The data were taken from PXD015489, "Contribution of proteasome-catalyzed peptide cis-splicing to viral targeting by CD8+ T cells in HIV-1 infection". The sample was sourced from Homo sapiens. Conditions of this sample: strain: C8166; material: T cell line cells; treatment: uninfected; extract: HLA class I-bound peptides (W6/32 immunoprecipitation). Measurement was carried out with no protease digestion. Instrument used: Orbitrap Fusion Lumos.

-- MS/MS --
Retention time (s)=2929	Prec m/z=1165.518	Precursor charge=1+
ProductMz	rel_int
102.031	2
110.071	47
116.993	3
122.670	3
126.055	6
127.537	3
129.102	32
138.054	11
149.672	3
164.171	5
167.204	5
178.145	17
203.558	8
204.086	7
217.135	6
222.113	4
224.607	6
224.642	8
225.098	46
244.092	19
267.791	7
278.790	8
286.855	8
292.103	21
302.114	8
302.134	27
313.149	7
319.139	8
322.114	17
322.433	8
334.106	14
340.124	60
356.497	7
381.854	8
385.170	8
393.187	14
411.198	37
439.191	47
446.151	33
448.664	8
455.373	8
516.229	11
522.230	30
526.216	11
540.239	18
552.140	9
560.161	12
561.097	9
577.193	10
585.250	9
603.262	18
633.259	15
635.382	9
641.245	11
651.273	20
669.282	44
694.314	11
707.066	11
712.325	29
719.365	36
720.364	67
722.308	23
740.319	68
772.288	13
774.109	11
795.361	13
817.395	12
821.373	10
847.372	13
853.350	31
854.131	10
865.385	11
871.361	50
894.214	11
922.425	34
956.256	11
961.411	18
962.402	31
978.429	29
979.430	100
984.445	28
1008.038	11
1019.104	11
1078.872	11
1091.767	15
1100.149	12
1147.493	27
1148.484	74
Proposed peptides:
* HSDVTEAMLY (confidence 0.99)
Calculated monoisotopic mass: 1164.5121 Da
Share of listed intensity explained: 40%
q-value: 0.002
Source protein: Polyadenylate-binding protein 4 (PABPC4, Q13310)
Location: 19-28
Protein's organism: Homo sapiens
Order not fixed by the main ion series: H1-S2
Assignments:
| m/z | ion |
|---|---|
| 225.098 | b2 |
| 340.124 | b3 |
| 439.191 | b4 |
| 540.239 | b5 |
| 669.282 | b6 |
| 740.319 | b7 |
| 871.361 | b8 |
| 984.445 | b9 |
| 522.230 | b5-H2O |
| 651.273 | b6-H2O |
| 722.308 | b7-H2O |
| 853.350 | b8-H2O |
| 411.198 | a4 |
| 712.325 | a7 |
| 1148.484 | precursor-NH3 |
| 302.134 | int SDV |
| 110.071 | immonium H |